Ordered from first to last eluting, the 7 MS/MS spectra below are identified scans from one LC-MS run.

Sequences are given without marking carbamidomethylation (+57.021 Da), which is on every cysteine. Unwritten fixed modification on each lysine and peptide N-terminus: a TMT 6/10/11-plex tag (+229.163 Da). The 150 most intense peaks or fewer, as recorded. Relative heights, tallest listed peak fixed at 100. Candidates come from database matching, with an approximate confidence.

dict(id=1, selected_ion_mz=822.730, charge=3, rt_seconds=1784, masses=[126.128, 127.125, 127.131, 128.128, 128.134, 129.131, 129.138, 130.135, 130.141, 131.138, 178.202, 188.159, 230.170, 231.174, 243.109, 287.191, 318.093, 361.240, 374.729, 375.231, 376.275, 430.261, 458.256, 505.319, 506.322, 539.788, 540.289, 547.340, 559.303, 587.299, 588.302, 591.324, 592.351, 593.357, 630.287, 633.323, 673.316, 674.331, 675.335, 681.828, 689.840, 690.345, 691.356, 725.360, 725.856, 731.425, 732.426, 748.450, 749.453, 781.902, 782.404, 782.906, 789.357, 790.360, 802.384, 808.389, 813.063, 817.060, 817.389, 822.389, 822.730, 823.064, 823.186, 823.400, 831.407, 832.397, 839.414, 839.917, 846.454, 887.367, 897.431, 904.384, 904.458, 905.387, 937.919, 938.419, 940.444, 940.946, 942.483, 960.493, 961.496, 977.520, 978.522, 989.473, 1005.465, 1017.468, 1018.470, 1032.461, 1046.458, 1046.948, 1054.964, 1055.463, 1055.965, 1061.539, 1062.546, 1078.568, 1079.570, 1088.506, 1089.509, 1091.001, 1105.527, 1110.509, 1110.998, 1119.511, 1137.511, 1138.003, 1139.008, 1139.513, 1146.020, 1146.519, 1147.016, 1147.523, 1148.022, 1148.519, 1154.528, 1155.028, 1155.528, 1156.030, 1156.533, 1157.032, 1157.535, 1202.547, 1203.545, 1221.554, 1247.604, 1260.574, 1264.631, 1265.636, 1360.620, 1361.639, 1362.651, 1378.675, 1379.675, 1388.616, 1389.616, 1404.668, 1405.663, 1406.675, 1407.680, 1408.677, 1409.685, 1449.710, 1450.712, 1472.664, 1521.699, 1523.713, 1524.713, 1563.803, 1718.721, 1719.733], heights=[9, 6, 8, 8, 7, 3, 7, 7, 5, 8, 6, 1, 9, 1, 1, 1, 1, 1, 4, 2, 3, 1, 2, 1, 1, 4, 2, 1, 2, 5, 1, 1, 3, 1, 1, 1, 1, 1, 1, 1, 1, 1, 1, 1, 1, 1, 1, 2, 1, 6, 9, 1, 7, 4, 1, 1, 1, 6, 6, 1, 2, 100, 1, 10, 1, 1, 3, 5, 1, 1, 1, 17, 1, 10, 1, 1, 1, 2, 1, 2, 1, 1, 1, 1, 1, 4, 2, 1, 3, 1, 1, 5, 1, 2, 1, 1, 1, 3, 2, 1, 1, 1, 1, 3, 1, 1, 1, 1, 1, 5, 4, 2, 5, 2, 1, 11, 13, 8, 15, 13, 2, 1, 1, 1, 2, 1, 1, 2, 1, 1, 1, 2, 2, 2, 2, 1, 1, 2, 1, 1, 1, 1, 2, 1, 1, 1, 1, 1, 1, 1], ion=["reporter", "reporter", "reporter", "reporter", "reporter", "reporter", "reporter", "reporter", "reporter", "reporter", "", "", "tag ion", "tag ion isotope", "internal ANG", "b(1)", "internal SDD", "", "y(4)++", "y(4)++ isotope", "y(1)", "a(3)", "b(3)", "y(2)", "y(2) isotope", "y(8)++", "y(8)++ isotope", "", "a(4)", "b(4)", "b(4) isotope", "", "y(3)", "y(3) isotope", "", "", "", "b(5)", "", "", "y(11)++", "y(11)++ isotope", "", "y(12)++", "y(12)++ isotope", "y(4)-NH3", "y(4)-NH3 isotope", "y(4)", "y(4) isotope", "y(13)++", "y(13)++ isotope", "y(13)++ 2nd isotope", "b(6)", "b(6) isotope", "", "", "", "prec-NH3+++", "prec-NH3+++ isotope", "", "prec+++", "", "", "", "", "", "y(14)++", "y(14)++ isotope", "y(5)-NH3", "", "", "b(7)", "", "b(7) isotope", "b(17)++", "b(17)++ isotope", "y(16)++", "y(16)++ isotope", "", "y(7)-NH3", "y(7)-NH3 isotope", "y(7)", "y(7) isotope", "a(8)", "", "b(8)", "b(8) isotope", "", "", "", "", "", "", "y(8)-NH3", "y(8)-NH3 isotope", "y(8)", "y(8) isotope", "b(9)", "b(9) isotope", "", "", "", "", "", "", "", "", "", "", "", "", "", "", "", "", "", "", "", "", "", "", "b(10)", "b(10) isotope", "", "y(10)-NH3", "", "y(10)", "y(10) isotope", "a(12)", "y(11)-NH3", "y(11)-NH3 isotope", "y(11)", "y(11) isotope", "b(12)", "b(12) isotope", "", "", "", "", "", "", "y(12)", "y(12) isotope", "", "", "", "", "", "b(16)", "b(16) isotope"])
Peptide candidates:
- GGNESDDLANGETGGDRSEK (0.99)
Calculated monoisotopic mass: 2465.1672 Da
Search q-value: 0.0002
From protein: Transport and Golgi organization protein 1 homolog (Mia3, Q8BI84)
Precursor neutral mass: 2465.168 Da

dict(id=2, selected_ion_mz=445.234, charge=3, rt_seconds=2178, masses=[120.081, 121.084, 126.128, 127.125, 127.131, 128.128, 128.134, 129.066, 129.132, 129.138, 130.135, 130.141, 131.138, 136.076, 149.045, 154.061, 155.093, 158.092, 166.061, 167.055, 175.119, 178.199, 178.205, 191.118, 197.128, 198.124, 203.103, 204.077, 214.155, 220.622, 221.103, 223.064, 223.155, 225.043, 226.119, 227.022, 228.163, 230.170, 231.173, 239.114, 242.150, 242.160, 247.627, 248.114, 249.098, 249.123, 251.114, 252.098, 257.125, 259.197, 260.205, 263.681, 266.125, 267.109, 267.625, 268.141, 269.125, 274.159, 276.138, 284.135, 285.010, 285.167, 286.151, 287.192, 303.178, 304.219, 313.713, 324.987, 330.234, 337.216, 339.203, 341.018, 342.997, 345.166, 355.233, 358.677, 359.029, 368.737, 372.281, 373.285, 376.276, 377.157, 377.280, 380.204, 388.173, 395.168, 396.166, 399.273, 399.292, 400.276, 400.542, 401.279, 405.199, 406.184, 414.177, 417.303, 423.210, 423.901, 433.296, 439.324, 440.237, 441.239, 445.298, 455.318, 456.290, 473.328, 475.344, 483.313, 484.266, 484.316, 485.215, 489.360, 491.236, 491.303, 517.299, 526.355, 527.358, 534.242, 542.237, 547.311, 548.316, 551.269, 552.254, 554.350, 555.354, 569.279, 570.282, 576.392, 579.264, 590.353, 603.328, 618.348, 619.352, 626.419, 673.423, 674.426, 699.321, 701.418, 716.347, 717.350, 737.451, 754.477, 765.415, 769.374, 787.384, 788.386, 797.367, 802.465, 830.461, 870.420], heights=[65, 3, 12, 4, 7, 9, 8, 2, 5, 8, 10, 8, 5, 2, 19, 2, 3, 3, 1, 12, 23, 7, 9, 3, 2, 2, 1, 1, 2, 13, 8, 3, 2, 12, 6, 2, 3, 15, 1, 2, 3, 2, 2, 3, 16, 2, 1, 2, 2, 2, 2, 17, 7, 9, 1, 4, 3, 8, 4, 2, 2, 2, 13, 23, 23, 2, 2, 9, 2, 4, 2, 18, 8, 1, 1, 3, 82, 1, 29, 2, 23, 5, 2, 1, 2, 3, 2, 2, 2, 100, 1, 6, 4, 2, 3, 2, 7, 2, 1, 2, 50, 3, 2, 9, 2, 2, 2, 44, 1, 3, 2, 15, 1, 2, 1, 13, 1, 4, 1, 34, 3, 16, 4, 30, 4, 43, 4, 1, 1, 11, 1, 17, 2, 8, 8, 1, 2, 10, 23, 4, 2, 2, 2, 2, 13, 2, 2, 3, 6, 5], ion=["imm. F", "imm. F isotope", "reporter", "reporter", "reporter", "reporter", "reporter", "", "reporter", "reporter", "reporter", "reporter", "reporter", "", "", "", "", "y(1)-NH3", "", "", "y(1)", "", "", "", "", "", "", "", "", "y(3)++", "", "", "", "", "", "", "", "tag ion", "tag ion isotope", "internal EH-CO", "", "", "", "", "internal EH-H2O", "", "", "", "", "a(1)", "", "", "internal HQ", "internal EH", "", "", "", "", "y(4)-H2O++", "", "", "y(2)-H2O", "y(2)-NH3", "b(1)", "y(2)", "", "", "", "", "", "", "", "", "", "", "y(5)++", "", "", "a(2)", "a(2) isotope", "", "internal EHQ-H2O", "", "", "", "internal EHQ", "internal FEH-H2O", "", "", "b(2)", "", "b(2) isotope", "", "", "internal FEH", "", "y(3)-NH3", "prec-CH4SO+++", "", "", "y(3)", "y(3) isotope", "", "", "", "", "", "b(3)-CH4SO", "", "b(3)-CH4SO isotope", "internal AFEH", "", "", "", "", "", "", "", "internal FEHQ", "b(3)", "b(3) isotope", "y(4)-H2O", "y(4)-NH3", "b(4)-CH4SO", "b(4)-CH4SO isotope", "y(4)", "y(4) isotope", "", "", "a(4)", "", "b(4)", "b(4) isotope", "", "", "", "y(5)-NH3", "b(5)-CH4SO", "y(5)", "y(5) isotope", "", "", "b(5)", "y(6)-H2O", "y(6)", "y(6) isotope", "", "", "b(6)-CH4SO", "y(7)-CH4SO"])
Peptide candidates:
- GLM(+15.99)AFEHQR (0.99)
Calculated monoisotopic mass: 1332.6811 Da
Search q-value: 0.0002
From protein: Neutral alpha-glucosidase AB (Ganab, Q8BHN3)
Precursor neutral mass: 1332.680 Da

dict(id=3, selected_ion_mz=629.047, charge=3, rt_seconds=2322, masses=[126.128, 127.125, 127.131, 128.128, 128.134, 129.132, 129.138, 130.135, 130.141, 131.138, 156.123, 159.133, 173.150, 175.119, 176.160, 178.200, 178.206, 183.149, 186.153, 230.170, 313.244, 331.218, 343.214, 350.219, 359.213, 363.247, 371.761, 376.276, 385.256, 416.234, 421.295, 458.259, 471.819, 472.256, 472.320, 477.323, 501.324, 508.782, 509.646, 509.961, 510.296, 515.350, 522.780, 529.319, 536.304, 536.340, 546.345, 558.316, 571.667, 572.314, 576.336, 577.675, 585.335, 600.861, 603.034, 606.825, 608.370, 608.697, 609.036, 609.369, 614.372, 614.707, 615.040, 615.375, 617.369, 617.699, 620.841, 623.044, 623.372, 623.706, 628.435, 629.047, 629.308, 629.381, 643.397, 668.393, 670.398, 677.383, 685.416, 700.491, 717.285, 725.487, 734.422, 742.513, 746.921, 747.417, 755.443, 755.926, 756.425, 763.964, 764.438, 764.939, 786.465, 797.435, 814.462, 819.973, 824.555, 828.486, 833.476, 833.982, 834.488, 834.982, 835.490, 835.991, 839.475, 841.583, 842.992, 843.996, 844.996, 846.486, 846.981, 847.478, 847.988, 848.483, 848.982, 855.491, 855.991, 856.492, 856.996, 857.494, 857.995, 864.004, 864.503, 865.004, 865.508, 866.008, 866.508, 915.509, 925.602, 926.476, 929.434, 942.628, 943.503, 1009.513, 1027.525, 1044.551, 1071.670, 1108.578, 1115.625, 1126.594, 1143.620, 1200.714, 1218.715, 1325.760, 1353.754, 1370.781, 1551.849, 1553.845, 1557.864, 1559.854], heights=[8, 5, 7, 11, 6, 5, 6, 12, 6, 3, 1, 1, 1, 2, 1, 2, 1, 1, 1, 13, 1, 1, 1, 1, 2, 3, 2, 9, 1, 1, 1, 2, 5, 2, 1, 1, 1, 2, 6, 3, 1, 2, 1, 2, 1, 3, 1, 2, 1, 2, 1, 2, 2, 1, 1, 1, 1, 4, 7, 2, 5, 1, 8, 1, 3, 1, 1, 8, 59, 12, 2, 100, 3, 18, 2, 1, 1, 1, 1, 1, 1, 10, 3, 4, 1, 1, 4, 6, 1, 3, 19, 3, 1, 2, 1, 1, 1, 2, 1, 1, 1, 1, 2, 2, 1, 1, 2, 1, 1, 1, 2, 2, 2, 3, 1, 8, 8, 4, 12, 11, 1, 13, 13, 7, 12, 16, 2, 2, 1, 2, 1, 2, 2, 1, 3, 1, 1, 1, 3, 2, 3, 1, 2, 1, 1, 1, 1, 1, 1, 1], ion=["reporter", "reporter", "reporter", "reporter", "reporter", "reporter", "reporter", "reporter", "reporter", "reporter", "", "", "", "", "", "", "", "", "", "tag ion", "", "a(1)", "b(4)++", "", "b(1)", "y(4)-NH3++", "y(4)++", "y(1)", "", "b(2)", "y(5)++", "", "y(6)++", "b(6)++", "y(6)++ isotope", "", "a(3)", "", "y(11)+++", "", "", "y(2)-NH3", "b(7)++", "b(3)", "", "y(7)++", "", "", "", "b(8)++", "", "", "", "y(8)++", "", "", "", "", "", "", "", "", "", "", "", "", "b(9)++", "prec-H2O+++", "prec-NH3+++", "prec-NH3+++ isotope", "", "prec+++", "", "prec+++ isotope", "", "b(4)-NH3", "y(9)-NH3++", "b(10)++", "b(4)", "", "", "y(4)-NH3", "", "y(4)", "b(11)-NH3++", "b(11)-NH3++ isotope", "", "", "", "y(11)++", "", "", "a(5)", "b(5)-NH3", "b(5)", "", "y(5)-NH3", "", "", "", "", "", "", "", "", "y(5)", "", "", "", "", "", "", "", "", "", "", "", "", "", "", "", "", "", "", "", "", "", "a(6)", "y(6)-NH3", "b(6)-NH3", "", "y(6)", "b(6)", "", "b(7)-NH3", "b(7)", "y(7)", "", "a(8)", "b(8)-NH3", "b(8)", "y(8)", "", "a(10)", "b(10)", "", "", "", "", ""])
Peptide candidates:
- EGIREETVPLRK (0.99)
Calculated monoisotopic mass: 1884.1198 Da
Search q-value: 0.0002
From protein: Proteasome subunit beta type-1 (Psmb1, O09061)
Precursor neutral mass: 1884.119 Da

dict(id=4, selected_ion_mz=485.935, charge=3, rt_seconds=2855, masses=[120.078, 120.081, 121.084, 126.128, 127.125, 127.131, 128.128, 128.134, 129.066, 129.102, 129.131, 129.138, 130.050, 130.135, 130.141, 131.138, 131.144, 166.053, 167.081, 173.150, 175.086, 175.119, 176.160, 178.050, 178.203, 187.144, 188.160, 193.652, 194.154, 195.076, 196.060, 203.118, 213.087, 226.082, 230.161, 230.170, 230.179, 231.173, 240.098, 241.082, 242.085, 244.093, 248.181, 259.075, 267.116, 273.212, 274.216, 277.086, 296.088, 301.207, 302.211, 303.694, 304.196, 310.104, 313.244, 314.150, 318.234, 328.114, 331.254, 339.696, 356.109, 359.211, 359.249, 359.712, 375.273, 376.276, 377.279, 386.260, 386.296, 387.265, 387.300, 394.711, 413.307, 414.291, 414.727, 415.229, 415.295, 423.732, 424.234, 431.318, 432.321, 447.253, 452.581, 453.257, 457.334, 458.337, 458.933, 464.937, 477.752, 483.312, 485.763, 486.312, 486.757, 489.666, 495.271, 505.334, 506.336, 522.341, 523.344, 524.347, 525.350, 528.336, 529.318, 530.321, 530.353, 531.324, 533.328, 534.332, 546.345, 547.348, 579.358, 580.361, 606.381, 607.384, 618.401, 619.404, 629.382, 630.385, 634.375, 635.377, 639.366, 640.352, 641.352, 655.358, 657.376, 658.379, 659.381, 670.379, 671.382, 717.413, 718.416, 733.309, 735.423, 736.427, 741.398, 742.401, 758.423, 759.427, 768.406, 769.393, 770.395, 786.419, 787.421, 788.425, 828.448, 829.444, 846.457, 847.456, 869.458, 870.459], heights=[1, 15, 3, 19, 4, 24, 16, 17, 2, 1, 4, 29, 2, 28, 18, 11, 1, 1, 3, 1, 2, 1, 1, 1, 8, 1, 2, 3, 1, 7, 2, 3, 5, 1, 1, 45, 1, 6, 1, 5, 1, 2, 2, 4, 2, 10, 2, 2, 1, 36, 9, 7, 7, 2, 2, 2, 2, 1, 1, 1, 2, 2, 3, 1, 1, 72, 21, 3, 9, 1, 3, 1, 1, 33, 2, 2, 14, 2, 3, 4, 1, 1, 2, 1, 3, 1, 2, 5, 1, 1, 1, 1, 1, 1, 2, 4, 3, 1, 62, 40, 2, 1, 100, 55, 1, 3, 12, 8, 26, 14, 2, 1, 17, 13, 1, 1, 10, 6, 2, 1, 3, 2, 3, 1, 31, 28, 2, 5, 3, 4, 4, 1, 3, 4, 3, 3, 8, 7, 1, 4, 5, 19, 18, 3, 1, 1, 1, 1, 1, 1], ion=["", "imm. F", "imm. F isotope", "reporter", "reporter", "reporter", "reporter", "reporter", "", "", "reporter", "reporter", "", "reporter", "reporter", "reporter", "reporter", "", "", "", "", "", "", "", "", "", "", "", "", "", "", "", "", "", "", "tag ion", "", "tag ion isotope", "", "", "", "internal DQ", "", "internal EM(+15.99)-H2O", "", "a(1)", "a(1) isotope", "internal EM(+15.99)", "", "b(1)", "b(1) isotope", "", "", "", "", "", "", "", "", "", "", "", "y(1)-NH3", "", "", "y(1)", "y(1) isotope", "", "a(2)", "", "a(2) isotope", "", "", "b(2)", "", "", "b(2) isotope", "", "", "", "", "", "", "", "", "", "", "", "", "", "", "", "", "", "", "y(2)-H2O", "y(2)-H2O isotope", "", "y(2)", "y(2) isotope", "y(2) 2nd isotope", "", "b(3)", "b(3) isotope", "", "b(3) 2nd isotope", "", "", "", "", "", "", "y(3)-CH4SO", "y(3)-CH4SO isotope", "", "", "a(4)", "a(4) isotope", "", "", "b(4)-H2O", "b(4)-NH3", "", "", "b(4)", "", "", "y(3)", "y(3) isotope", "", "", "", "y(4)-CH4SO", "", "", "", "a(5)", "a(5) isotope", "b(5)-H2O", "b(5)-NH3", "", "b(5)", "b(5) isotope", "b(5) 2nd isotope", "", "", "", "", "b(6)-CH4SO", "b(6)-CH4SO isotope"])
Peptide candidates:
- AIDQEM(+15.99)FK (0.99)
Calculated monoisotopic mass: 1454.7845 Da
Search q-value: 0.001
From protein: Glycine N-acyltransferase-like protein (Gm4952, Q5FW57)
Precursor neutral mass: 1454.783 Da

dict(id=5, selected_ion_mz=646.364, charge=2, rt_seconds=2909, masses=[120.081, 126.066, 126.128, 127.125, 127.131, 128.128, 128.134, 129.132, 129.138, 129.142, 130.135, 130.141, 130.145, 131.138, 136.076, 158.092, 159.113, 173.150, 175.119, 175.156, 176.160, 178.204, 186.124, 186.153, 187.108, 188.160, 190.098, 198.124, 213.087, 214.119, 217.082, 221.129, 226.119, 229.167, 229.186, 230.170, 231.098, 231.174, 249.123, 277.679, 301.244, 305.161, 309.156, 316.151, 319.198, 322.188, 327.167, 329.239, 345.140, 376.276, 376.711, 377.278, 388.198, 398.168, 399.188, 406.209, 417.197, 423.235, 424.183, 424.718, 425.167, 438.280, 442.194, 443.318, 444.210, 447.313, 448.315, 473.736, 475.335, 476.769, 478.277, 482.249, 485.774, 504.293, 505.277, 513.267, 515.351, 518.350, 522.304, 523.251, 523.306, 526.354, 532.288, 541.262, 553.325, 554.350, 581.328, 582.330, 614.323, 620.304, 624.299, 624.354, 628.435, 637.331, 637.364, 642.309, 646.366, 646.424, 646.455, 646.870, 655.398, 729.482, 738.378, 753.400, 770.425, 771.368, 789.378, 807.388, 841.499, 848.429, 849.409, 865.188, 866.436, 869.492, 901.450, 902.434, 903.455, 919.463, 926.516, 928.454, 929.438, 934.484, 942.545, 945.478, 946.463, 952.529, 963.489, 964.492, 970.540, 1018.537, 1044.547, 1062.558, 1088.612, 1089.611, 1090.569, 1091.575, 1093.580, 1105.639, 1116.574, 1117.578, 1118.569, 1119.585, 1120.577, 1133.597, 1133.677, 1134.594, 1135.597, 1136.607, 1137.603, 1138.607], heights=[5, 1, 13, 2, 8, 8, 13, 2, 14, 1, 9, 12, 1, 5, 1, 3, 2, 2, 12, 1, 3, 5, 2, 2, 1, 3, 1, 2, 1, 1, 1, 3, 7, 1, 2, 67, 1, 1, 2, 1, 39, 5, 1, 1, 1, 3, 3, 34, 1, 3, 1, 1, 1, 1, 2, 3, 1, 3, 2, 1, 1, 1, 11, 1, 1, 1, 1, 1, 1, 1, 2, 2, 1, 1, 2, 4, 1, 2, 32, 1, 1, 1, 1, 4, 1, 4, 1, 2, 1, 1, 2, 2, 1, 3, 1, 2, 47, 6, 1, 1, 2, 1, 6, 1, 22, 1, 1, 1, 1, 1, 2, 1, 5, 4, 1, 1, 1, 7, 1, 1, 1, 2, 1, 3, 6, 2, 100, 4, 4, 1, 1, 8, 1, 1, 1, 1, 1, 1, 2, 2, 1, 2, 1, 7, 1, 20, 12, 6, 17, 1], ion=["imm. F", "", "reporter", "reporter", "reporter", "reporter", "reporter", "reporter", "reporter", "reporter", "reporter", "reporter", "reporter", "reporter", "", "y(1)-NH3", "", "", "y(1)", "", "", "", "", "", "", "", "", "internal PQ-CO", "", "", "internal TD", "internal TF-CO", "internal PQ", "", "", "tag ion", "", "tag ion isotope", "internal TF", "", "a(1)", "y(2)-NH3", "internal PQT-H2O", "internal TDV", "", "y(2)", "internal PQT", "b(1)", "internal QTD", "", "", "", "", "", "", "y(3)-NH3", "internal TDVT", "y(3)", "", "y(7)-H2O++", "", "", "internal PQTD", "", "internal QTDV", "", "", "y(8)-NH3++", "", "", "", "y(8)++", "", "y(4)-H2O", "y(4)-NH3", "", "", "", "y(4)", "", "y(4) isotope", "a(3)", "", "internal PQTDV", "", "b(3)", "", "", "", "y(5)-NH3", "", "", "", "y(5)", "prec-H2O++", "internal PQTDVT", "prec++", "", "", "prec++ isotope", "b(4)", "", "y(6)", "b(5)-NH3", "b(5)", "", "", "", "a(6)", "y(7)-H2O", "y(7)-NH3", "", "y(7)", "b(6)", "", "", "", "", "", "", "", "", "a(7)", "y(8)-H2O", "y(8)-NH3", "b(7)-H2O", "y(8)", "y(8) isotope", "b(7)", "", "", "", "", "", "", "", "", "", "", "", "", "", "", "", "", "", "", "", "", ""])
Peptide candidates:
- VPQTDVTFR (0.99)
Calculated monoisotopic mass: 1290.7135 Da
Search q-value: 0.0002
From protein: Apolipoprotein B-100 (Apob, E9Q414)
Precursor neutral mass: 1290.713 Da

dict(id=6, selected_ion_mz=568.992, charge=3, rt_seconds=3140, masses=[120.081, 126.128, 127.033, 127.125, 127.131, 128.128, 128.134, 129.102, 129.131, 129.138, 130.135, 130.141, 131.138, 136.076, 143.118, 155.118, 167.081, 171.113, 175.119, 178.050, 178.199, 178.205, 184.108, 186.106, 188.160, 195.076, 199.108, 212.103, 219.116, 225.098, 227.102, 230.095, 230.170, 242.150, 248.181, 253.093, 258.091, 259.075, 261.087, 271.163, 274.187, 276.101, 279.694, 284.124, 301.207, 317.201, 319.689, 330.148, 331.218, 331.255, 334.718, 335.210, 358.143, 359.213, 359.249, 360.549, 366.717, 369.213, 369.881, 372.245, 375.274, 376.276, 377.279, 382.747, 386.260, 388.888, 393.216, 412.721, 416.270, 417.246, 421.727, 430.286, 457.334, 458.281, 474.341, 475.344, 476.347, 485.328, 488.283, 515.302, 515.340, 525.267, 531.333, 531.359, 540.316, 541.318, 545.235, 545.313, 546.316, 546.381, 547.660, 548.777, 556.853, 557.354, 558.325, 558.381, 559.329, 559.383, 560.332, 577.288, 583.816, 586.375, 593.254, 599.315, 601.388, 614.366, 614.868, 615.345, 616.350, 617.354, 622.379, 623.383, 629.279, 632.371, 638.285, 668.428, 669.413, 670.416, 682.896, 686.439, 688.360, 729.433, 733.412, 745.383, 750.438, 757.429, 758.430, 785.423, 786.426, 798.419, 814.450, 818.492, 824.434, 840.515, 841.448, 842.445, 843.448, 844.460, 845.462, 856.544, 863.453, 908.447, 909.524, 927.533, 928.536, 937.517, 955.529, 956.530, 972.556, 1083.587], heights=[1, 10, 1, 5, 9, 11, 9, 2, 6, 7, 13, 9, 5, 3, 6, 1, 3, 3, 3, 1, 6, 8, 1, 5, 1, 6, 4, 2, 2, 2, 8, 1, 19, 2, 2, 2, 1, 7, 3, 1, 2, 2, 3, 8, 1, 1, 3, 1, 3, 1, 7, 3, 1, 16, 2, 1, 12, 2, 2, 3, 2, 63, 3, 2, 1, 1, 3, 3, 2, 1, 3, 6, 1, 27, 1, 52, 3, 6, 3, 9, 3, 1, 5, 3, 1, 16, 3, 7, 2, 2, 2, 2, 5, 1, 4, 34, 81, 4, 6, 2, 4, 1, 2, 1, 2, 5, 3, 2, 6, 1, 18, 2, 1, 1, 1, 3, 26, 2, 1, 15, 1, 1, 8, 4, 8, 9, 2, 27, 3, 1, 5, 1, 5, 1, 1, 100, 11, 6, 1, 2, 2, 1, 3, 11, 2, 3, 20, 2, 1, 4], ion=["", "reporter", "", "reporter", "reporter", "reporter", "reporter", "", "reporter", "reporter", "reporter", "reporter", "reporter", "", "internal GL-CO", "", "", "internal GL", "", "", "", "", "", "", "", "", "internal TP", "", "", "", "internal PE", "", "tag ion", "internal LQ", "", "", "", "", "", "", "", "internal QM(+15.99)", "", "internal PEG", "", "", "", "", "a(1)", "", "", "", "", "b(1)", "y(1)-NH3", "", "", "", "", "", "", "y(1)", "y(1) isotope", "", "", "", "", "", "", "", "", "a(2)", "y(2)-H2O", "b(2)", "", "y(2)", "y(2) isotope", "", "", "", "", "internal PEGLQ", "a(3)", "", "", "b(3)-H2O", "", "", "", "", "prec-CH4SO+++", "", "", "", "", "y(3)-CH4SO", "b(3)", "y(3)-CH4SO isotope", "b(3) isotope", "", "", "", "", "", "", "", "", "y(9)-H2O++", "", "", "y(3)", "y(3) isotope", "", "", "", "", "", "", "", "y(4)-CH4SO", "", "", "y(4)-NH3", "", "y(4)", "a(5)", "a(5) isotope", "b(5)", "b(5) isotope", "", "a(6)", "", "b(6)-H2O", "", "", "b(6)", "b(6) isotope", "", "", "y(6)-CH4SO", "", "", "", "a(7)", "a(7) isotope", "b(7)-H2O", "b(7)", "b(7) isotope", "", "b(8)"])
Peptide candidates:
- EVTPEGLQM(+15.99)VK (0.99)
Calculated monoisotopic mass: 1703.9534 Da
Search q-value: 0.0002
From protein: Bifunctional phosphoribosylaminoimidazole carboxylase/phosphoribosylaminoimidazole succinocarboxamide synthetase (Paics, Q9DCL9)
Precursor neutral mass: 1703.954 Da

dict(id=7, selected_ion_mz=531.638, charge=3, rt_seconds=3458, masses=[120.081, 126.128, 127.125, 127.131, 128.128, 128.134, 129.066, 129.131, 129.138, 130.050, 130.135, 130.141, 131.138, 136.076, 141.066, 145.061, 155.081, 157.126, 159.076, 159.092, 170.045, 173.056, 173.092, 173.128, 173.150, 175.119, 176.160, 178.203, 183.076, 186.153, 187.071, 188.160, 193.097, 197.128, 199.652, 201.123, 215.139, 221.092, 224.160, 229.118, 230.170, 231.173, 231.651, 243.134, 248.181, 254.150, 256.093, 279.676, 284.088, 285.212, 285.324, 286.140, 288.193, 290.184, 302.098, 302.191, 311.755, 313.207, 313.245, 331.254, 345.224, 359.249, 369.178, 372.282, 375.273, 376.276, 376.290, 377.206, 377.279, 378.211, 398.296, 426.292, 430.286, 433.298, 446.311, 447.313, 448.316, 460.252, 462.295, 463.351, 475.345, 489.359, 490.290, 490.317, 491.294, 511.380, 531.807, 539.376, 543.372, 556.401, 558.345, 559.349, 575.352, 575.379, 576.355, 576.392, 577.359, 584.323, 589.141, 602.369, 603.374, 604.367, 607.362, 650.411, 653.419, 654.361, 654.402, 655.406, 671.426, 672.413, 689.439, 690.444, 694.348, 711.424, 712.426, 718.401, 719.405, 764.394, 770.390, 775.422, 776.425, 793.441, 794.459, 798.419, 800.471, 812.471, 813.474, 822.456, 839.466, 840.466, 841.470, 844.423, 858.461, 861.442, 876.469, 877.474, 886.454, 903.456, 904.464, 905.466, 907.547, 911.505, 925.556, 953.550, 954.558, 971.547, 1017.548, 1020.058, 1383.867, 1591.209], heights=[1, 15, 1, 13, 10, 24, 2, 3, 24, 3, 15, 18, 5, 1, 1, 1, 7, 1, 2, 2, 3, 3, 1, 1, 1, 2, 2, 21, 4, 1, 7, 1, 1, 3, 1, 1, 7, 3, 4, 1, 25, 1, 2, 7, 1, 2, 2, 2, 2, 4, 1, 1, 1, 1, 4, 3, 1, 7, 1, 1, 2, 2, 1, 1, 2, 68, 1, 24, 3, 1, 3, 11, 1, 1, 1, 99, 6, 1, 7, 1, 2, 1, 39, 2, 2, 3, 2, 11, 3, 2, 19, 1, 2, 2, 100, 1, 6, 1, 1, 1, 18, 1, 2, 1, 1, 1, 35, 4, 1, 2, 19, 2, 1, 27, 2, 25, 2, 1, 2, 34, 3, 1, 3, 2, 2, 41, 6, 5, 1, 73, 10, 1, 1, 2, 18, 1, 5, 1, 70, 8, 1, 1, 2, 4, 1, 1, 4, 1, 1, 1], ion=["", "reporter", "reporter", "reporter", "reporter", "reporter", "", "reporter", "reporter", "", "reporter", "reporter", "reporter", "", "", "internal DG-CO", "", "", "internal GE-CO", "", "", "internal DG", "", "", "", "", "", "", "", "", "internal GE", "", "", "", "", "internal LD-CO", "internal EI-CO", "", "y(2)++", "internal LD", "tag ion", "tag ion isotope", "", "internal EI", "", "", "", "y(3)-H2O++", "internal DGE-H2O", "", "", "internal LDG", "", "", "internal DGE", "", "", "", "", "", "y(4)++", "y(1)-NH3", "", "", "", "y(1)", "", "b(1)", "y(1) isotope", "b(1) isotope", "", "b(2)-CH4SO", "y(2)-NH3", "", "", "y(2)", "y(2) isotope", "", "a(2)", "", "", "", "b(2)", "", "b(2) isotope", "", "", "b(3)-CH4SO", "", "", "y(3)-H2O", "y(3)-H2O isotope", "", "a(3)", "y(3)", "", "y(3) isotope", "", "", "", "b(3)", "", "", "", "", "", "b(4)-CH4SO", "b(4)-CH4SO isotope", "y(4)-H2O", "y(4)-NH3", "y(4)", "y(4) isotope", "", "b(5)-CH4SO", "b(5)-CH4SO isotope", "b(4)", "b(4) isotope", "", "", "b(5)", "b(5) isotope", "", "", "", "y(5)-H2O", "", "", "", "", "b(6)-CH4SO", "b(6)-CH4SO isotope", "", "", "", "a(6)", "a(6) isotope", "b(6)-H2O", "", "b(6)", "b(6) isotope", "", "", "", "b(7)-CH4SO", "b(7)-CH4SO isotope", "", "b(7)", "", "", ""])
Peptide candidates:
- M(+15.99)LLDGEIEAK (0.99)
Calculated monoisotopic mass: 1591.8897 Da
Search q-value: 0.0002
From protein: Alpha-aminoadipic semialdehyde synthase, mitochondrial (Aass, Q99K67)
Precursor neutral mass: 1591.892 Da

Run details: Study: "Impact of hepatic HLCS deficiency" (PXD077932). Sample organism: Mus musculus. Conditions of this sample: run type: fraction series; material: liver; genotype: Hlcs floxed; time: 24 h fasted; tmt mix: eGFP-injected control and iCre-injected Hlcs liver knockout; fraction: 13. Peptides were generated by digestion with trypsin. Fragmentation by HCD; spectra measured on Orbitrap Fusion Lumos.